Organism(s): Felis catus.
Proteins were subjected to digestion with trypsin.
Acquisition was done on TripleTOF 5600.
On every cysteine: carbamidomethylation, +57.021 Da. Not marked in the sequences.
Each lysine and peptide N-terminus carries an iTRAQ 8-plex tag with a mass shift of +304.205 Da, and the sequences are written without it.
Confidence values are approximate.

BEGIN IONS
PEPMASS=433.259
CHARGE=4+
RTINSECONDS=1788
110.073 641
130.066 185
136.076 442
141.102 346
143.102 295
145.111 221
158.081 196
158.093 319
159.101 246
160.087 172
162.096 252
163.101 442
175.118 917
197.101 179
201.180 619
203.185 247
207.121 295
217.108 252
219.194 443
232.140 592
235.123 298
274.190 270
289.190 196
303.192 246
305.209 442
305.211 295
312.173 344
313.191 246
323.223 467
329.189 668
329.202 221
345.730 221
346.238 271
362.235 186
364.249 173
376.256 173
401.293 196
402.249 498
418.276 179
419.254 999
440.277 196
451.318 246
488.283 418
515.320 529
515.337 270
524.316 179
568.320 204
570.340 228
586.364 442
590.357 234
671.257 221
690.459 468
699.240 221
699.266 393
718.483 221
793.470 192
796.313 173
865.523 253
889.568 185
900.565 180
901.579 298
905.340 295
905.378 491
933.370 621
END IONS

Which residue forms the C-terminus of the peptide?
R (arginine).

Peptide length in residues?
13 residues in total.

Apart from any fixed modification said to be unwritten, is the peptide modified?
No, none.

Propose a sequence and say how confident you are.
RGSLLSEPAIQVR
How sure: 0.98

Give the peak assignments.
158.093: y1-NH3; 175.118: y1; 274.190: y2; 303.192: b3++; 402.249: y3; 515.337: y4; 524.316: b7++; 586.364: y5; 865.523: precursor++; 900.565: b6-H2O

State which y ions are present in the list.
y1, y2, y3, y4 and y5.

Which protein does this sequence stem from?
Kinesin family member 13B (KIF13B, A0ABI7YWQ4), residues 784 to 796.

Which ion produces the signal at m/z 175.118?
The signal at m/z 175.118 is annotated y1: the last residue (R), charge 1+.